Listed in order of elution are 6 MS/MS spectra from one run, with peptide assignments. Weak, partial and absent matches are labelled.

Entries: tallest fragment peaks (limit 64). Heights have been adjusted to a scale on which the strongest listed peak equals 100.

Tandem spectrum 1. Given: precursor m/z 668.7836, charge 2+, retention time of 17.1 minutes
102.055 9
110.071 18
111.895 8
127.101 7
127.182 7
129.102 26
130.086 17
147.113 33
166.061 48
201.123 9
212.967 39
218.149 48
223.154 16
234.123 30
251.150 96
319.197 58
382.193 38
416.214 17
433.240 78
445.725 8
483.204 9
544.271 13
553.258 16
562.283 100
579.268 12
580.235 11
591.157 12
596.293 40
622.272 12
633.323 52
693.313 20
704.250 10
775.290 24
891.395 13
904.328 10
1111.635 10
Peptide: IHMGNC(triox)AENTAK (confidence 90%)
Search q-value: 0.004
Neutral mass: 1335.553 Da
Order not shown by the fragments: I1-H2, G4-N5
Identified fragments:
y1	147.113
y2	218.149
y3	319.197
y4	433.240
y5	562.283
y6	633.323
b2	251.150
b3	382.193
b5	553.258
b6	704.250
b7	775.290
b8	904.328
y1-H2O	129.102
y1-NH3	130.086
y2-NH3	201.123
y4-NH3	416.214
y5-H2O	544.271
a2	223.154
Imm-E	102.055
Imm-H	110.071

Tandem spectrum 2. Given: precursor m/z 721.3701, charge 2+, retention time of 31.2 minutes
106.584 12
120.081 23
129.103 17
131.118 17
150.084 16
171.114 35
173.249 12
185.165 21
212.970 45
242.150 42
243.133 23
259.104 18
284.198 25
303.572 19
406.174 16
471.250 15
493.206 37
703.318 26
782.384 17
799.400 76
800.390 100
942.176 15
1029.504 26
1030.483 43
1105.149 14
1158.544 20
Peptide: GLLQTEPQNN(deam)QAK (confidence 30%) or GLLQTEPQN(deam)NQAK (confidence 25%) or GLLQTEPQ(deam)NNQAK (confidence 15%) or GLLQTEPQNNQ(deam)AK (confidence 10%)
The peaks do not settle the modification site.
Neutral mass: 1440.726 Da
Identified fragments (first sequence):
y7	800.390
y9	1030.483
y10	1158.544
b2	171.114
b3	284.198
y1-H2O	129.103

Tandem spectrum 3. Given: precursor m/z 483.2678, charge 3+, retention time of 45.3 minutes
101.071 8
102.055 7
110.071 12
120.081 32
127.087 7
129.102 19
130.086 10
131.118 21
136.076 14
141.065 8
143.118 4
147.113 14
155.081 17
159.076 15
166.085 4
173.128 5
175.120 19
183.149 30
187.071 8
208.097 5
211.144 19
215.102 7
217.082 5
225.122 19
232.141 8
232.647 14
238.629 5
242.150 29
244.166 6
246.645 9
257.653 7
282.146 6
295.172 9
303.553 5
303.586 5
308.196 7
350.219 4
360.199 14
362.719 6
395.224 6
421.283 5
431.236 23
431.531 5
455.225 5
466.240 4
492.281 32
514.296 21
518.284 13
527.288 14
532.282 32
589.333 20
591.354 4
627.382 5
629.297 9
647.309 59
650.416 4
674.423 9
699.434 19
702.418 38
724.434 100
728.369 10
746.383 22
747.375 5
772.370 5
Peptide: LPPSPPIVDTAQGR (confidence 98%)
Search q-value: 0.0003
Neutral mass: 1446.782 Da
Order not shown by the fragments: L1-P2
Identified fragments:
y1	175.120
y2	232.141
y3	360.199
y4	431.236
y5	532.282
y6	647.309
y7	746.383
y10++	527.288
b2	211.144
b3	308.196
b4	395.224
b5	492.281
b6	589.333
b7	702.418
y6-H2O	629.297
y7-H2O	728.369
y10-H2O++	518.284
a2	183.149
a7	674.423
int. VD	215.102
int. DT	217.082
int. PPS	282.146
int. PSPPIV	591.354
Imm-Q	101.071

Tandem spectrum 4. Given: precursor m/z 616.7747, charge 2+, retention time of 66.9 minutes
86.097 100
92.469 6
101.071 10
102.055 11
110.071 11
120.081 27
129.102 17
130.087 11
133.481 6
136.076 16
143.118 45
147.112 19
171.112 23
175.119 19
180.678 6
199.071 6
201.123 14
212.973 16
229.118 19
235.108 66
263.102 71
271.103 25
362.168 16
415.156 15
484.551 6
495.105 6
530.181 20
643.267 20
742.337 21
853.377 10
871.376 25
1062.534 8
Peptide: DFVEVLDGSHD (confidence 99%)
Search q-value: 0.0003
Neutral mass: 1231.535 Da
Order not shown by the fragments: D1-F2, G8-S9, H10-D11
Identified fragments:
y2	271.103
y4	415.156
y5	530.181
y6	643.267
y7	742.337
y8	871.376
b2	263.102
b3	362.168
a2	235.108
int. VE-CO	201.123
int. VE	229.118
Imm-L/I	86.097
Imm-E	102.055
Imm-H	110.071
Imm-F	120.081

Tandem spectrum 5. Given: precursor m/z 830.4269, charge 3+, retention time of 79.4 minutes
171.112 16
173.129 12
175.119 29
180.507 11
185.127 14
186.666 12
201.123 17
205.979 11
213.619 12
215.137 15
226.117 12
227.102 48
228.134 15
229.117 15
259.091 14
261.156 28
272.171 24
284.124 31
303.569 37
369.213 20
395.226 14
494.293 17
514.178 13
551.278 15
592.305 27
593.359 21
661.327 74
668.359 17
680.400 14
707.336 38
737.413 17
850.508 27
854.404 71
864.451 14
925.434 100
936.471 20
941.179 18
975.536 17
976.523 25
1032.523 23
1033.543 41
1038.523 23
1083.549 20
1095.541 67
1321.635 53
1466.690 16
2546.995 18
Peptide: SSPPTVVVSGIGSPEGIAFDW(diox)INK (confidence 40%)
Neutral mass: 2488.259 Da
Identified fragments:
y2	261.156
y4	592.305
y5	707.336
y6	854.404
y7	925.434
y8	1038.523
y9	1095.541
y11	1321.635
y11++	661.327
b7	668.359
b6-H2O	551.278
int. GI	171.112
int. TV-CO	173.129
int. IA	185.127
int. TV	201.123
int. PE	227.102
int. IN	228.134
int. PEG	284.124
int. PPTV	395.226
int. PPTVV	494.293

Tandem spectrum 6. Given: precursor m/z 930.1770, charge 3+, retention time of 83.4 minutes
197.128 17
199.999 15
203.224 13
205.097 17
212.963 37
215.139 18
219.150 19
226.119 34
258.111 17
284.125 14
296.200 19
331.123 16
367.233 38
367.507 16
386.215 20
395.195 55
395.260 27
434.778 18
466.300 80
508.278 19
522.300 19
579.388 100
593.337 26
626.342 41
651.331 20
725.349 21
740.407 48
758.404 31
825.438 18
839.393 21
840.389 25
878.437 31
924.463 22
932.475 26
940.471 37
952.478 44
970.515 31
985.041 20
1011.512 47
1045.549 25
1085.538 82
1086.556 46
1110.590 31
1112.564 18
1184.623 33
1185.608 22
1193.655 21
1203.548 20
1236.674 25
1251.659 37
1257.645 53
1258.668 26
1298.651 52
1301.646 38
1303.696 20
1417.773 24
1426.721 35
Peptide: APVVVIPQSPVSENIFVADFGLITM(ox)K via the M+1 peak (confidence 90%)
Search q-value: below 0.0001
Neutral mass: 2787.509 Da (M+1 peak)
Order not shown by the fragments: A1-V4, P7-N14, F20-L22, T24-K26
Identified fragments:
y3	395.195
y4	508.278
y7	825.438
y8	940.471
y9	1011.512
y10	1110.590
y11	1257.645
b4	367.233
b5	466.300
b6	579.388
b14	1417.773
y11-CH4SO	1193.655
y23-H2O++	1251.659
int. SEN	331.123

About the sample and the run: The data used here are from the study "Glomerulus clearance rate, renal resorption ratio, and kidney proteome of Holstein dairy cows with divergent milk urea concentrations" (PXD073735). Source organism: Bos taurus. The study asks why Holstein dairy cows with high milk urea concentrations have lower renal clearance of urea, uric acid and creatinine. It compares renal clearance and the kidney cortex and medulla proteome of 9 high-milk-urea cows with 9 low-milk-urea cows kept on the same diet. Recorded for this sample: strain: German Holstein; material: kidney cortex and medulla; medium: total mixed ration, 15% crude protein. The proteins underwent trypsin digestion. The measurements were made on Q Exactive HF.